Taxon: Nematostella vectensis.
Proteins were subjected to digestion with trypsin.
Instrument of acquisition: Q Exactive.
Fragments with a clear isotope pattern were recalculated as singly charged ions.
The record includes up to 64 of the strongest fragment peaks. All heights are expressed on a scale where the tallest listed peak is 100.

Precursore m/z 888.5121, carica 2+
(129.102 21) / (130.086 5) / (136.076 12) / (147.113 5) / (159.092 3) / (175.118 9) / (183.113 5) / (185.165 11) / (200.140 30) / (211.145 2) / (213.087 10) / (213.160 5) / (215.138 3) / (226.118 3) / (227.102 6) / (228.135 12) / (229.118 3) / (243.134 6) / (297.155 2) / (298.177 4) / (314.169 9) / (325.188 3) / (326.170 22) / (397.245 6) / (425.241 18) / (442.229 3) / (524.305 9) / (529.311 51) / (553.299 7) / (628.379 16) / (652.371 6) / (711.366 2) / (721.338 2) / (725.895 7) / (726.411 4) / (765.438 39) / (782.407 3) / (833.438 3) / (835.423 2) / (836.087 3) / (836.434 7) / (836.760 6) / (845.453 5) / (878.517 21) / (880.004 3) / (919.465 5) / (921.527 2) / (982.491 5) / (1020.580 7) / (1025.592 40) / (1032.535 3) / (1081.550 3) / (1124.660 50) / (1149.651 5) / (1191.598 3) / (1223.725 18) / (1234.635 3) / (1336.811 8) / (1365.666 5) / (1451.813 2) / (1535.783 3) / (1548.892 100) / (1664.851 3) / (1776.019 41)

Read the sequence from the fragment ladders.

The 2+ precursor ion, m/z 888.5121, has neutral mass 1775.010 Da.

y series, read from the C-terminus, starting from water plus a proton (19.018):
y1 175.118: +156.100 = R
y? 529.311: +354.193 = an unresolved gap
y? 628.379: +99.068 = V
y? 765.438: +137.059 = H
y? 878.517: +113.079 = L/I
y? 1025.592: +147.075 = F
y? 1124.660: +99.068 = V
y? 1223.725: +99.065 = V
y? 1336.811: +113.086 = L/I
y? 1548.892: +212.081 = a gap consistent with D + P
From the final y ion to the whole peptide (MH+): 227.12 = a gap consistent with A + R, or L/I + N, or Q + V

b ladder, read from the N-terminal end, beginning with a proton (1.007):
b2 228.135: +227.128 = a gap consistent with A + R, or L/I + N, or Q + V
b3 325.188: +97.053 = P
b5 553.299: +228.111 = a gap consistent with D + L/I, or E + V, or M + P
b6 652.371: +99.072 = V

Between the cleavages of b 325.188 and y 1336.811, by the precursor mass: 115.03 = D

From these steps alone: [227.128]PDLVVFLHV[354.193]R. Each L may be isoleucine.

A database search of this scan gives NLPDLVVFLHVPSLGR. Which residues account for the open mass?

227.128: NL, 227.127 by calculation
354.193: PSLG, 354.190 by calculation
The peptide's calculated mass is 1775.009 Da.

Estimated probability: 0.99
Identified fragments: 175.118 [y1], 185.165 [int. LV-CO], 200.140 [a2], 211.145 [int. LP], 213.087 [int. PD], 213.160 [int. LV], 228.135 [b2], 229.118 [int. DL], 298.177 [int. PSL], 325.188 [b3], 326.170 [int. LPD], 397.245 [int. VPSL], 425.241 [int. PDLV], 524.305 [int. PDLVV], 529.311 [y5], 553.299 [b5], 628.379 [y6], 652.371 [b6], 765.438 [y7], 878.517 [y8], 880.004 [prec-NH3++], 1025.592 [y9], 1124.660 [y10], 1223.725 [y11], 1336.811 [y12], 1548.892 [y14], 1776.019 [prec]